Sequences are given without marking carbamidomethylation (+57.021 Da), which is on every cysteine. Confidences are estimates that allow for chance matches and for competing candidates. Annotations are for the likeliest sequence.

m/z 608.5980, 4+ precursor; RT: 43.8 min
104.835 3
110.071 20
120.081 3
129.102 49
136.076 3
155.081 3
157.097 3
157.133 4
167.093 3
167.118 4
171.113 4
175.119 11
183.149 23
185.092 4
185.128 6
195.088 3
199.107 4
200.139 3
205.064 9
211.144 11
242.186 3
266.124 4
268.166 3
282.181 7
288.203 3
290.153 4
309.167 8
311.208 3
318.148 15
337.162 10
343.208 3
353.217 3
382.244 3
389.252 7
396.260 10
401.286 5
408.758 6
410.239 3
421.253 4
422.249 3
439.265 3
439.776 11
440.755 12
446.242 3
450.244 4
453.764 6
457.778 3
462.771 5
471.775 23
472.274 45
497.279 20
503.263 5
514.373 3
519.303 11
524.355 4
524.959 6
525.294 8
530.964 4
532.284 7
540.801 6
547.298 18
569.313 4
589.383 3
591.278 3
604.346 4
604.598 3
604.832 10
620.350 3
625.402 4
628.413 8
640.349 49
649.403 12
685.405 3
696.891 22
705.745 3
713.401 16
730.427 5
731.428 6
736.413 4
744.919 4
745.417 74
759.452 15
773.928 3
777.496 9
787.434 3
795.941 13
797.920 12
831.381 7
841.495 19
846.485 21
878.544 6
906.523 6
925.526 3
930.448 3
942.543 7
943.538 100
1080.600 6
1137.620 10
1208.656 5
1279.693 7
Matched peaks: 110.071 (immonium H), 155.081 (int GP), 157.097 (int PS-CO), 157.133 (int IA-CO), 167.093 (int GH-CO), 171.113 (int GL), 175.119 (y1), 183.149 (int PL-CO), 185.092 (int PS), 185.128 (int IA), 195.088 (int GH), 199.107 (int TP), 205.064 (b2), 211.144 (int PL), 242.186 (int LK), 266.124 (int AGH), 268.166 (int GPL), 282.181 (int PIA), 288.203 (y2), 290.153 (a3), 318.148 (b3), 337.162 (int AAGH), 353.217 (int PIAA), 382.244 (b4-CH4SO), 396.260 (int LKGP), 401.286 (y3), 410.239 (int PIAAG), 421.253 (b8^2), 439.265 (b5-CH4SO), 446.242 (b4), 462.771 (b9-H2O^2), 471.775 (b9^2), 472.274 (y8^2), 497.279 (y14^3), 503.263 (b5), 514.373 (y4), 530.964 (y15^3), 532.284 (y9-NH3^2), 540.801 (y9^2), 547.298 (int PIAAGH), 569.313 (y10^2), 604.346 (precursor-NH3^4), 604.598 (precursor-NH3^4+i), 604.832 (y11^2), 628.413 (y5), 640.349 (y12^2), 649.403 (b7-CH4SO), 685.405 (a7), 696.891 (y13^2), 713.401 (b7), 736.413 (b15-NH3^2), 744.919 (b15^2), 745.417 (y14^2), 759.452 (y6), 777.496 (b8-CH4SO), 787.434 (y15-NH3^2), 795.941 (y15^2), 841.495 (b8), 846.485 (y7), 878.544 (b9-CH4SO), 942.543 (b9), 943.538 (y8), 1080.600 (y9), 1137.620 (y10), 1208.656 (y11), 1279.693 (y12)
Best hit: M[+15.9949]GLKGPLKTPIAAGHPSMNLLLR, 0.99
Chemical formula: C108H187N31O28S2
Error: +1.1 ppm
Explained intensity: 78%
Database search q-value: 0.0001
Organism: Homo sapiens
Residues whose order the peaks leave open: M1-G2, P6-L7

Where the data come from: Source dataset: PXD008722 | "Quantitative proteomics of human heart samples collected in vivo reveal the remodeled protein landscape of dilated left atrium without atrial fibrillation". Organism of origin: Homo sapiens. Proteolysis was carried out with trypsin. How were the spectra acquired? On Q Exactive, using HCD.